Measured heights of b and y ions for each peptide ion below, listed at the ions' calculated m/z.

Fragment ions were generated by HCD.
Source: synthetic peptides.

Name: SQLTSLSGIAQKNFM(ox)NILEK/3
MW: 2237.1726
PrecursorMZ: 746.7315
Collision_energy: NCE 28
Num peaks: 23
147.1128 4 y1
216.0979 100 b2
276.1554 4 y2
329.1819 19 b3
389.2395 8 y3
430.2296 6 b4
616.3665 3 y5
630.3457 1 b6
640.8370 2 y10^2
676.3556 8 y11^2
717.3777 1 b7
761.4083 18 y13^2
763.4019 1 y6
804.9243 29 y14^2
861.4664 18 y15^2
904.9824 46 y16^2
910.4703 3 y7
955.5062 87 y17^2
1012.0483 85 y18^2
1024.5132 8 y8
1152.6082 3 y9
1280.6667 3 y10
1351.7039 5 y11

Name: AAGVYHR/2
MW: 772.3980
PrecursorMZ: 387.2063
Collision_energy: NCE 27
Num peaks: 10
143.0815 30 b2
175.1190 36 y1
200.1030 11 b3
312.1779 18 y2
316.1692 30 y5^2
351.6877 39 y6^2
475.2412 65 y3
574.3096 8 y4
631.3311 100 y5
702.3682 18 y6

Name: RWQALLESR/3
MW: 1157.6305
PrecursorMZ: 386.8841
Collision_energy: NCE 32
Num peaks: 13
175.1190 39 y1
236.1268 18 b3^2
252.6425 2 y4^2
262.1510 70 y2
271.6453 1 b4^2
343.1877 26 b2
391.1936 57 y3
471.2463 61 b3
504.2776 100 y4
542.2834 87 b4
617.3617 19 y5
655.3674 24 b5
688.3988 8 y6

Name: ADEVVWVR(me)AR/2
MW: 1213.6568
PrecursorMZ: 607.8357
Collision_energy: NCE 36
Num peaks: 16
175.1190 27 y1
187.0713 41 b2
246.1561 11 y2
316.1139 73 b3
351.2139 8 y5^2
400.7481 12 y6^2
415.1823 30 b4
416.2728 3 y3
450.2823 31 y7^2
514.2507 8 b5
514.8036 100 y8^2
572.3171 8 y9^2
701.4205 18 y5
800.4890 16 y6
969.5153 3 b8
1040.5524 2 b9

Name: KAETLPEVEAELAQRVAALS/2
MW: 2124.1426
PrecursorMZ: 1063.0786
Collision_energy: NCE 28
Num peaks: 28
200.1394 4 b2
329.1819 17 b3
430.2296 9 b4
543.3137 100 b5
616.3777 5 y6
640.3665 3 b6
744.4363 6 y7
769.4091 8 b7
791.9254 4 y15^2
815.4734 11 y8
833.4440 6 b15^2
868.4775 13 b8
882.9781 10 b16^2
918.4967 21 b17^2
928.5574 11 y9
954.0153 28 b18^2
963.5126 3 y18^2
997.5201 7 b9
1010.5573 49 b19^2
1057.6000 8 y10
1068.5571 2 b10
1128.6372 16 y11
1197.5997 4 b11
1257.6797 14 y12
1310.6838 3 b12
1356.7482 5 y13
1381.7209 2 b13
1582.8435 19 y15

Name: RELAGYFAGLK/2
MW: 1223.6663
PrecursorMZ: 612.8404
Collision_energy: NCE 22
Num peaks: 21
147.1128 100 y1
260.1969 28 y2
286.1510 7 b2
317.2183 51 y3
388.2554 25 y4
399.2350 5 b3
419.2163 11 b7^2
454.7349 14 b8^2
470.2722 5 b4
483.2456 44 b9^2
527.2936 6 b5
535.3239 12 y5
539.7877 15 b10^2
690.3569 16 b6
698.3872 2 y6
755.4086 3 y7
837.4254 16 b7
908.4625 21 b8
965.4839 58 b9
1068.5724 10 y10
1078.5680 70 b10

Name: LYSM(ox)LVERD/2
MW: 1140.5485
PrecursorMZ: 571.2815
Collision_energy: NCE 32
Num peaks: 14
277.1547 17 b2
290.1459 9 y2
364.1867 6 b3
389.6918 3 y6^2
419.1885 18 y3
433.2078 6 y7^2
504.7628 2 b8^2
511.2221 3 b4
514.7395 4 y8^2
518.2569 33 y4
631.3409 48 y5
778.3763 16 y6
865.4084 100 y7
1028.4717 20 y8

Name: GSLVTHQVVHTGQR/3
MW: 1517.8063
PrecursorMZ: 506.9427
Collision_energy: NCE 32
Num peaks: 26
145.0608 8 b2
175.1190 7 y1
258.1448 27 b3
299.6564 18 y5^2
303.1775 2 y2
349.1906 3 y6^2
357.2133 5 b4
360.1990 18 y3
398.7249 3 y7^2
458.2609 2 b5
461.2467 46 y4
462.7541 15 y8^2
529.7907 3 b10^2
531.2836 74 y9^2
581.8074 100 y10^2
595.3198 2 b6
598.3056 57 y5
631.3416 58 y11^2
687.8837 20 y12^2
697.3740 41 y6
723.3784 8 b7
796.4424 44 y7
822.4468 12 b8
921.5153 10 b9
924.5010 53 y8
1061.5599 2 y9

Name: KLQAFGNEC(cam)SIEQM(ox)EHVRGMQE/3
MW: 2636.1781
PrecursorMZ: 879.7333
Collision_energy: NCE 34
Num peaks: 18
148.0604 34 y1
242.1863 34 b2
276.1190 15 y2
370.2449 41 b3
428.7083 15 y7^2
441.2820 29 b4
444.7323 20 b8^2
588.3504 41 b5
620.2820 100 y5
719.3505 83 y6
759.4148 27 b7
795.3560 10 y13^2
856.4094 88 y7
888.4574 22 b8
985.4520 68 y8
1132.4874 17 y9
1135.5200 22 b10
1260.5460 12 y10

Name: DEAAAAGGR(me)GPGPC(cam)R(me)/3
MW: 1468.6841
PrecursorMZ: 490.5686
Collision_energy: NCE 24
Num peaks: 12
245.0768 37 b2
316.1139 27 b3
387.1510 11 b4
442.7296 3 y8^2
458.1881 5 b5
471.2403 35 y9^2
506.7589 55 y10^2
529.2253 2 b6
542.2775 82 y11^2
577.7960 72 y12^2
613.3146 100 y13^2
677.8359 2 y14^2

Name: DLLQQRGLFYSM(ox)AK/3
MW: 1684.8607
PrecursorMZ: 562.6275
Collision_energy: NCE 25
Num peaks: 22
147.1128 2 y1
229.1183 31 b2
308.1440 3 y5^2
342.2024 9 b3
365.1853 2 y3
377.7140 2 b6^2
381.6782 7 y6^2
406.2247 3 b7^2
452.2173 6 y4
462.7667 3 b8^2
470.2609 2 b4
536.3009 3 b9^2
544.7815 5 y9^2
608.8108 26 y10^2
615.2807 12 y5
617.8326 1 b10^2
672.8401 71 y11^2
729.3821 100 y12^2
762.3491 15 y6
811.4421 4 b7
924.5261 6 b8
932.4546 2 y8